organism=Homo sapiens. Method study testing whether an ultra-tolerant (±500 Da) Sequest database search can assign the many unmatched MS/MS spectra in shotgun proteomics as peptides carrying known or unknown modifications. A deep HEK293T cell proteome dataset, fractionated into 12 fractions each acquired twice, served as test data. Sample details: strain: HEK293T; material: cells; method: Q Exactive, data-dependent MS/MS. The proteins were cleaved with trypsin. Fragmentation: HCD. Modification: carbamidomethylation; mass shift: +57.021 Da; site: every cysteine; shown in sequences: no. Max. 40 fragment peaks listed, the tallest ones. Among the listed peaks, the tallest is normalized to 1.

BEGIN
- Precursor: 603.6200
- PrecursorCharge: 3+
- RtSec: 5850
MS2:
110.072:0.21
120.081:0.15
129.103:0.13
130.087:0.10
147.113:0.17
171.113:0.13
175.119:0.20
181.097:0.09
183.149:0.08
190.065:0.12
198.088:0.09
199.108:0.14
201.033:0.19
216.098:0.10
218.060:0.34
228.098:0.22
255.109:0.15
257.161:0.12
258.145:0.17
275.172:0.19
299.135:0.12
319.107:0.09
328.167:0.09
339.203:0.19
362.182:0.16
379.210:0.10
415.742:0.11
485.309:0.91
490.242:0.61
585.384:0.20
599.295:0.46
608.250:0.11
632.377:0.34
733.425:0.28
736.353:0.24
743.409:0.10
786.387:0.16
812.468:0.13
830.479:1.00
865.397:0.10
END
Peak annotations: 147.113 -> y1 +K; 275.172 -> y2 +Q; 485.309 -> y4 +PI; 632.377 -> y5 +F; 733.425 -> y6 +T; 830.479 -> y7 +P; 415.742 -> y7 2+; 218.060 -> b2 +GC; 319.107 -> b3 +T; 129.103 -> y1-H2O; 130.087 -> y1-NH3; 257.161 -> y2-H2O; 258.145 -> y2-NH3; 812.468 -> y7-H2O; 190.065 -> a2; 171.113 -> internal TP-CO; 181.097 -> internal TP-H2O; 198.088 -> internal SQ-H2O; 199.108 -> internal TP; 216.098 -> internal SQ; 339.203 -> internal PIQ; 120.081 -> imm F
Proposed sequence: GCTSQEGGTTPTFPIQK
Certainty: high
Modified residues: only the fixed ones
Theoretical neutral mass: 1807.8411 Da
Mass error: -1.6 ppm
Intensity explained: 59%
Organism: Homo sapiens
Neutral mass: 1807.838 Da
Order taken from the database: G1-C2, S4-T10, P14-I15